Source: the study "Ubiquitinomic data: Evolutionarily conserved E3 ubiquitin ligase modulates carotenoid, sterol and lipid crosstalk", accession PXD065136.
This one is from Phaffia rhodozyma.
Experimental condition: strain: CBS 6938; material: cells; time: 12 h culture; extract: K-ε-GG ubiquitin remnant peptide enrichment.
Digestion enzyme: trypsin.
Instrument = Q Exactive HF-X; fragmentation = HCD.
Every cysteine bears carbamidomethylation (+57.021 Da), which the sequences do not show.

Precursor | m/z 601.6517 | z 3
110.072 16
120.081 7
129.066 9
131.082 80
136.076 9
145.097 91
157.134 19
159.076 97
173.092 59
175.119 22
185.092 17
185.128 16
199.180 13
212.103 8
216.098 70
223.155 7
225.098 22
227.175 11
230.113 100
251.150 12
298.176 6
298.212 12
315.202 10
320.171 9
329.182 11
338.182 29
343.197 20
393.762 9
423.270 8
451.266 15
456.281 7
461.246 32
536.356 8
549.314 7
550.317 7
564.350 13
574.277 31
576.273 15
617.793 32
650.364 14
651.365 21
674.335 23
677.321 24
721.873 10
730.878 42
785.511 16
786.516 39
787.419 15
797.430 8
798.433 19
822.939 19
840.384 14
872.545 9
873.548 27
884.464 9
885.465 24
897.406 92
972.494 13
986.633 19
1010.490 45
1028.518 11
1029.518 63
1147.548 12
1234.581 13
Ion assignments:
- y1 +R, 175.119
- y4 +QAS, 461.246
- y5 +D, 576.273
- y6 +T, 677.321
- y7 +Y, 840.384
- y8 +G, 897.406
- y9 +L, 1010.490
- y10 +H, 1147.548
- y10(2+), 574.277
- y11 +S, 1234.581
- y11(2+), 617.793
- y12(2+) +L, 674.335
- y13(2+) +L, 730.878
- y14(2+) +L, 787.419
- y15(2+) +A, 822.939
- b2 +SA, 159.076
- b3 +A, 230.113
- b4 +L, 343.197
- b5 +L, 456.281
- y13-18(2+), 721.873
- b3-18, 212.103
- a2, 131.082
- a4, 315.202
- internal AL-28, 157.134
- internal AL, 185.128
- internal LL-28, 199.180
- internal HL-28, 223.155
- internal SH, 225.098
- internal LL, 227.175
- internal HL, 251.150
- internal ALL, 298.212
- internal LSH-18, 320.171
- internal LSH, 338.182
- internal LLSH, 451.266
- immonium H, 110.072
- immonium Y, 136.076
Leading candidate: SAALLLSHLGYTDQASR [secure, 99%]
Calculated mass: 1801.9323 Da
Share of listed intensity explained: 61%
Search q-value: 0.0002
Organism: Phaffia rhodozyma
Precursor neutral mass: 1801.933 Da
Likely co-fragmented peptide: TAGSSFTNFLR, 2+, precursor 600.80. Ions: b2 173.092, y4 549.314, y5 650.364, y6 797.430, y7 884.464, y9 1028.518